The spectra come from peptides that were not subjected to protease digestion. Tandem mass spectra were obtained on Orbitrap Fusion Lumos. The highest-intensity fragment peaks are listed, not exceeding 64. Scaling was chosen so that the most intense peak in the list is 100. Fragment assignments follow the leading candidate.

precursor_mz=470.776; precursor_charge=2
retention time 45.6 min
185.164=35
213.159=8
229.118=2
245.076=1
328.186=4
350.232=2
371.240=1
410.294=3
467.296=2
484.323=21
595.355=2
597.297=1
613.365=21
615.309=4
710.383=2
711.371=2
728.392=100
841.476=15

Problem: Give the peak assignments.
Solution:
- 484.323: y4
- 613.365: y5 +E
- 728.392: y6 +D
- 841.476: y7 +I
- 213.159: b2 +VI
- 328.186: b3 +D
- 467.296: y4-NH3
- 595.355: y5-H2O
- 710.383: y6-H2O
- 711.371: y6-NH3
- 185.164: a2
- 229.118: int ID
- 245.076: int DE

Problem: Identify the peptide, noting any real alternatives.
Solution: VIDEPVRL [0.85]; or VLDELVRP [0.10]
More than one sequence is compatible with the scan.

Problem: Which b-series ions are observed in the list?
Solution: b2 and b3.

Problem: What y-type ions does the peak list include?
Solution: y4, y5, y6 and y7.